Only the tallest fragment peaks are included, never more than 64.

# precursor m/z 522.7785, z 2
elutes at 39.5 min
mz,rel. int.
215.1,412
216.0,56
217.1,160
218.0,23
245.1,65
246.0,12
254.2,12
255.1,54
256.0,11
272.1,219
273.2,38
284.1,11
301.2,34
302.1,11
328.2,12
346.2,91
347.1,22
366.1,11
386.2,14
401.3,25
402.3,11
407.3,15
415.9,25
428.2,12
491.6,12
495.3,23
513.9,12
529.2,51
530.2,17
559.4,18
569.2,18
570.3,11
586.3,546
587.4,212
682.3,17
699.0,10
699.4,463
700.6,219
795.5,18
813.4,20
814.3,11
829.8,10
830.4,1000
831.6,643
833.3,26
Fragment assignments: 215.1 [b2]; 255.1 [y2-NH3]; 272.1 [y2]; 346.2 [b3]; 415.9 [y7++]; 529.2 [b5-NH3]; 530.2 [b5-NH3 iso1]; 586.3 [y5]; 587.4 [y5 iso1]; 699.4 [y6]; 700.6 [y6 iso1]; 830.4 [y7]; 831.6 [y7 iso1]
First choice: [Acetyl]-ATMISNLPR (near certain, 99%)
Calculated mass: 1043.5434 Da
Precursor mass error: -0.9 ppm
Cleavages seen: 4 of 8
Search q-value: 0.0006
Precursor neutral mass: 1043.542 Da

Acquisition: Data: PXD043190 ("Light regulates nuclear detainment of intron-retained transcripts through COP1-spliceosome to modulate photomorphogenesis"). Sample species: Arabidopsis thaliana. Experimental condition: genotype: DCS5 overexpression (YFP tag); treatment: immunoprecipitation bait DCS5 (YFP tag). enzyme=trypsin. For these measurements the instrument was Orbitrap Fusion and fragmentation was done by HCD. Fragments were measured at unit resolution, so match them within 0.5 m/z.